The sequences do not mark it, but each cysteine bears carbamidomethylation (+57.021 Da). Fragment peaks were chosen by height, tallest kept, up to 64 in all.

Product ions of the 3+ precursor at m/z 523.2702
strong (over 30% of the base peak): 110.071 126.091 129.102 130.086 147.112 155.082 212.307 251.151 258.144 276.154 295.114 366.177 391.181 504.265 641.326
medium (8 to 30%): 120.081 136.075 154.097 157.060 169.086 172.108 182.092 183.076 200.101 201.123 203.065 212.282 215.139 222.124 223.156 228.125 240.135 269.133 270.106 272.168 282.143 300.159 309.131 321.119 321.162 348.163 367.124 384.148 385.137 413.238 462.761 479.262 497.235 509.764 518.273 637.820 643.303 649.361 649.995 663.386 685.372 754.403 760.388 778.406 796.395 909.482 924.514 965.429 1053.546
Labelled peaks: 147.11 is y1 +K, 276.15 is y2 +E, 391.18 is y3 +D, 504.27 is y4 +L, 641.33 is y5 +H, 321.16 is y5++, 754.40 is y6 +I, 924.51 is y7 +K(ac), 462.76 is y7++, 1053.55 is y8 +E, 200.10 is b2 +QA, 129.10 is y1-H2O, 130.09 is y1-NH3, 258.14 is y2-H2O, 518.27 is y8-H2O++, 182.09 is b2-H2O, 183.08 is b2-NH3, 270.11 is b3-NH3, 384.15 is b4-H2O, 385.14 is b4-NH3, 497.24 is b5-H2O, 796.40 is b7-H2O, 909.48 is b8-H2O, 637.82 is b11-H2O++, 172.11 is a2, 203.07 is SD internal, 223.16 is IH-CO internal, 251.15 is IH internal, 366.18 is HLD internal, 413.24 is LEK(ac) internal, 479.26 is IHLD internal, 110.07 is H immonium, 126.09 is K(ac)-NH3 immonium
Call: QASDLEK(ac)IHLDEK
Match probability: 0.99
Modified residues: acetylation on K7; Molecular formula: C67H110N18O25; Theoretical neutral mass: 1566.7890 Da; Explained intensity: 60%; Bonds covered: 9 of 12; Protein's organism: Homo sapiens; Termini: one end was not made by the enzyme; Order not shown by the fragments: Q1-A2, S3-L5

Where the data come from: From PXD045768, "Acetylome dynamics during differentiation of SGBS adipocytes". Material from Homo sapiens was analysed. Experimental condition: strain: SGBS; material: differentiating adipocytes (cells); treatment: adipogenic differentiation; extract: acetyl-lysine immunoaffinity enriched peptides. Protein digestion was performed with trypsin. Measurements were performed with Q Exactive HF as the instrument.